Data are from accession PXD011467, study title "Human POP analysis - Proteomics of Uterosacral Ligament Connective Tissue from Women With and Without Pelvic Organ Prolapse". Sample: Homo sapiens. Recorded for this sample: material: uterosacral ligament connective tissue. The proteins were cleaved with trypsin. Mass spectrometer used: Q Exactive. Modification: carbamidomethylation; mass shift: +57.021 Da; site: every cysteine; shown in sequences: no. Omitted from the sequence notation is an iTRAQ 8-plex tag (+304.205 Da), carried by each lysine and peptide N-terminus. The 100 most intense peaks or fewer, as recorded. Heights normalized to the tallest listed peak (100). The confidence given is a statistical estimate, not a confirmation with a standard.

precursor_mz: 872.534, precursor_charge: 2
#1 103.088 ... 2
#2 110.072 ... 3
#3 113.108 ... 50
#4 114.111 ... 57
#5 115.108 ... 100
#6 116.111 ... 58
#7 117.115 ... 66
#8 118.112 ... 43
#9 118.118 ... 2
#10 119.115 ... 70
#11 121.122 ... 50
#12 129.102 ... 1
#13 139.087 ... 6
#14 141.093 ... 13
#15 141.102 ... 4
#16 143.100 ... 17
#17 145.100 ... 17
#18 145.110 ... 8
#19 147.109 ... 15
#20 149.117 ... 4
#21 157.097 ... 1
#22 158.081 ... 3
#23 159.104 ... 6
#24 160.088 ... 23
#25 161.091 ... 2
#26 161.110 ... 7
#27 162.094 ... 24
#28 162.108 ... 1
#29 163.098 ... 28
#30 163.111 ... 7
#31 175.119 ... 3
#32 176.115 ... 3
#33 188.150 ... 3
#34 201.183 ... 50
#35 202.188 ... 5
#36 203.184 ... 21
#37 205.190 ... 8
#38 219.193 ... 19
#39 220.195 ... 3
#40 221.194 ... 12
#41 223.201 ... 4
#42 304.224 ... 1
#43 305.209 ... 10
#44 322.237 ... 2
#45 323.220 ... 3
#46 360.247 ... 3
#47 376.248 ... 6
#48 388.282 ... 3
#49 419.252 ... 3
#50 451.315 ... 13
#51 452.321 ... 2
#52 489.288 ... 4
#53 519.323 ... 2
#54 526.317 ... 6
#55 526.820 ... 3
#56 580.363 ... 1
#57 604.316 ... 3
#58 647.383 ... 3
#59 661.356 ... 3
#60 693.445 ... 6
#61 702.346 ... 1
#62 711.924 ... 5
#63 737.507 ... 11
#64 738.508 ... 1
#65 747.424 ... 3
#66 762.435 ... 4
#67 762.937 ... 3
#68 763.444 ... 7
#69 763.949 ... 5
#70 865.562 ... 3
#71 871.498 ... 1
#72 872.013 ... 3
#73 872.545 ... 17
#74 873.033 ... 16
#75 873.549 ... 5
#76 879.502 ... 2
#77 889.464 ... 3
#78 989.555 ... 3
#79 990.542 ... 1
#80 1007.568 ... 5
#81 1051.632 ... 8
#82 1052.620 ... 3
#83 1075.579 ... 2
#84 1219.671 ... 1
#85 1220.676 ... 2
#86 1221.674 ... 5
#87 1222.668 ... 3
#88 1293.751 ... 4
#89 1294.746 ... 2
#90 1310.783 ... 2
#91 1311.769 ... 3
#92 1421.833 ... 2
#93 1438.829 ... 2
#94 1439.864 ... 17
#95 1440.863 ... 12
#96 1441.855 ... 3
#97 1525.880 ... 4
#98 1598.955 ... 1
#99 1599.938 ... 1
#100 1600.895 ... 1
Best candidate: KQADLEK
ID confidence: 90%
Elemental formula: C56[13C]21H134N19[15N]3O22
Monoisotopic mass: 1743.0659 Da
Intensity explained: 54%
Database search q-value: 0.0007
Protein: Myosin-11 (MYH11, P35749)
Protein positions: 1704-1710
Organism: Homo sapiens
Order taken from the database: A3-D4
Peak identities:
reporter ion 115.11
reporter ion 119.12
reporter ion 117.12
reporter ion 116.11
reporter ion 114.11
reporter ion 113.11
reporter ion 121.12
reporter ion 118.11
y1 451.32
b1 737.51
intact tag 305.21
b4 1051.63
y3 693.45
b4(2+) 526.32
y6 1007.57
b6 1293.75
b2 865.56
b6(2+) 647.38
b4(2+) isotope 526.82
y6-H2O 989.56
b6 isotope 1294.75
y5 879.50
y1 isotope 452.32
reporter ion 118.12
y6-NH3 990.54
b1 isotope 738.51
y2 580.36